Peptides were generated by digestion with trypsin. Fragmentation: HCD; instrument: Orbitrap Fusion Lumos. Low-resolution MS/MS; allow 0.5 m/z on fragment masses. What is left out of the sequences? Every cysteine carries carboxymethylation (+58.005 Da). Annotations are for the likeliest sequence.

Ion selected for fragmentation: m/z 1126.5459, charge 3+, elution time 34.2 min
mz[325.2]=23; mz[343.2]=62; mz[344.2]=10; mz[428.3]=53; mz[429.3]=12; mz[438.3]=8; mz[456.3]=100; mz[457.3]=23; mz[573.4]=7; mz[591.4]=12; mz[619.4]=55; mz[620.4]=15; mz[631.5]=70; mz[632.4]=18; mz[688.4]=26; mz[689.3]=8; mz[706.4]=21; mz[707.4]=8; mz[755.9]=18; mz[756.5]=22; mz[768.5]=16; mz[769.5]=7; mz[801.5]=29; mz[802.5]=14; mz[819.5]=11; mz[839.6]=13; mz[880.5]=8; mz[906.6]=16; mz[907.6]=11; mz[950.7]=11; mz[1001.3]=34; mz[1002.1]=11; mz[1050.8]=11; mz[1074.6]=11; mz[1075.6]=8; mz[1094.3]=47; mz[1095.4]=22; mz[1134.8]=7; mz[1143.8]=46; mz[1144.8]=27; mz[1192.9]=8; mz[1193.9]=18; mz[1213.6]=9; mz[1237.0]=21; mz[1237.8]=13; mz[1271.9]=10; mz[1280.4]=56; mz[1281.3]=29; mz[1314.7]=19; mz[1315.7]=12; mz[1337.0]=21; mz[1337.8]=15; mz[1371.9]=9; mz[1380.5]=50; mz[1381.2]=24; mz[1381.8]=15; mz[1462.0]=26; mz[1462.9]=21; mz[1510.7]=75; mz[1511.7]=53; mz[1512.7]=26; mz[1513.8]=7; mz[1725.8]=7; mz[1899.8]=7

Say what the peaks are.
b4-H2O+ (325.2); b4+ (343.2); a5+ (428.3); b5-H2O+ (438.3); b5+ (456.3); b5+ M+1 (457.3); b6+ (619.4); b6+ M+1 (620.4); y6+ (631.5); y6+ M+1 (632.4); b7-H2O+ (688.4); b7+ (706.4); b7+ M+1 (707.4); y14++ (755.9); y7+ (768.5); y7+ M+1 (769.5); b8-H2O+ (801.5); b8-H2O+ M+1 (802.5); b8+ (819.5); y8+ (839.6); b9+ (906.6); b9+ M+1 (907.6); y18++ (950.7); y19++ (1001.3); y20++ (1050.8); y21++ (1094.3); y22-H2O++ (1134.8); y22++ (1143.8); y11+ (1213.6); y24++ (1237.0); y25++ (1280.4); y12+ (1314.7); y12+ M+1 (1315.7); y26++ (1337.0); y27++ (1380.5); y28++ (1462.0); y14+ (1510.7); y14+ M+1 (1511.7); y16+ (1725.8); y18+ (1899.8)

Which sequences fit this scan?
(pyro)-QSSGLYSLSSVVSVTSSSQPVTCNVAHPATNTK
Reliability: 0.99

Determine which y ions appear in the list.
y6, y7, y8, y11, y12, y14, y16, y18, y19, y20, y21, y22, y24, y25, y26, y27 and y28.

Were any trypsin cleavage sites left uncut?
None present.